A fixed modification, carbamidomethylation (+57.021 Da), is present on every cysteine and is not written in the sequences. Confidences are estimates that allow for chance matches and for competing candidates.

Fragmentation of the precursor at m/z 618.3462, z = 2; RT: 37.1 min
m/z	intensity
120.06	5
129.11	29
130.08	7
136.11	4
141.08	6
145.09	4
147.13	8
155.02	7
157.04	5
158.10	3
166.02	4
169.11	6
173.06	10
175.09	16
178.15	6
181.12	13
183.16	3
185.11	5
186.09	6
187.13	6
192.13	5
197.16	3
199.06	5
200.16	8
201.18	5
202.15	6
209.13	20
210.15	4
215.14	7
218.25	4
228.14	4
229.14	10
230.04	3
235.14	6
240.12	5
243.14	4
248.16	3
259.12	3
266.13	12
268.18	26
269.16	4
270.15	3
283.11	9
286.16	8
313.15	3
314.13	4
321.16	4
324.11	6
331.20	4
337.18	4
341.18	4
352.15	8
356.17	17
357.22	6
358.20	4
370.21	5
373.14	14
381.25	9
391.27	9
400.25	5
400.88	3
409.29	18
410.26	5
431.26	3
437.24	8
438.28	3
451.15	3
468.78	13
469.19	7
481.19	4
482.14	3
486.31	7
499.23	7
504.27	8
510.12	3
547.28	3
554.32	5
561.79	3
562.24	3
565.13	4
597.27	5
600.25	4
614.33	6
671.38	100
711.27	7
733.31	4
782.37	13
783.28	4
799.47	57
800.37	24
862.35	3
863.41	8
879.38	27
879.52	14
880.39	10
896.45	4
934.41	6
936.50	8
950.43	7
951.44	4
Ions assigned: 175.09: y1; 373.14: y3; 486.31: y4; 614.33: y5; 671.38: y6; 799.47: y7; 936.50: y8; 468.78: y8++; 229.14: b2; 437.24: b4; 863.41: b8; 259.12: y2-NH3; 356.17: y3-NH3; 782.37: y7-NH3; 391.27: y7-H2O++; 547.28: b5-H2O; 409.29: a4; 283.11: b5++ or b3-NH3; 357.22: y3-NH3 M+1; 438.28: b4 M+1; 783.28: y7-NH3 M+1; 800.37: y7 M+1
Candidate: LDAHKGQLPTR, probability 0.99
Modifications: none
Molecular formula: C53H90N18O16
Calculated mass: 1234.6782 Da
Precursor mass error: -0.3 ppm
Matched intensity: 42%
Backbone bonds with an ion: 8 of 10
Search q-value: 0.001
Measured neutral mass: 1234.678 Da
Peptide ends: one end was not made by the enzyme

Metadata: This one is from Escherichia coli. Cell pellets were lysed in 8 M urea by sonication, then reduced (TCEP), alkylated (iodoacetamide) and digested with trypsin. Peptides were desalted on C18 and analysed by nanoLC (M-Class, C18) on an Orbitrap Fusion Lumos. Recorded for this sample: material: cells. Digestion: trypsin. Source instrument: Orbitrap Fusion Lumos. The fragment scans are low resolution (about ±0.5 m/z).